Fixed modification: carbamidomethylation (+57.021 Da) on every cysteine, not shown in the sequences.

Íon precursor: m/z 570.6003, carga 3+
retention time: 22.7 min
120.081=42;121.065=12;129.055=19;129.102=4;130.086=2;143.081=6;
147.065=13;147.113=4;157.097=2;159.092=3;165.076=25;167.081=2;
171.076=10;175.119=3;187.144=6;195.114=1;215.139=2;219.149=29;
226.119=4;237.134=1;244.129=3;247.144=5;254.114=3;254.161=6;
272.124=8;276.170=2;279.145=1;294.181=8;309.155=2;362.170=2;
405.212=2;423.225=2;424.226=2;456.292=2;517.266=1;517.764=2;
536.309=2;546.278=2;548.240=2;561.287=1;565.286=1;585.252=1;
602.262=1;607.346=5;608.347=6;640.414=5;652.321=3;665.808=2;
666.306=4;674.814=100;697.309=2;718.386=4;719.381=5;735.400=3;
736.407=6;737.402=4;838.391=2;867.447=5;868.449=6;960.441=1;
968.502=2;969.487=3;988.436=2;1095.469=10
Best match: FVDPRPCGESGFWR (99%)
Modifications: only the fixed ones; Elemental formula: C77H108N22O21S; Share of listed intensity explained: 49%; Bond coverage: 7 of 13; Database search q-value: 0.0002; Precursor neutral mass: 1708.779 Da; Residues the ladder does not order: F1-V2, P4-R5, P6-C7, G8-E9, G11-W13
Explained peaks:
120.081  imm F
159.092  imm W
175.119  y1
219.149  a2
247.144  b2
254.161  int. PR
362.170  b3
548.240  y9^2+
565.286  y4
652.321  y5
665.808  y11-H2O^2+
674.814  y11^2+
697.309  int. PRPCGE
838.391  y7
1095.469  y9

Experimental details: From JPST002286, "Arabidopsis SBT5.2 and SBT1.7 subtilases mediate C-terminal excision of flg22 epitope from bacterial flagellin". Experimental condition: organism: Arabidopsis thaliana; strain: Columbia; material: native 2D gel piece of submerged culture medium; genotype: wild type; medium: B5 liquid medium with 1% sucrose; extract: in-gel Lys-C/trypsin digest. For digestion, trypsin was used. Spectra were recorded on Q Exactive using HCD fragmentation.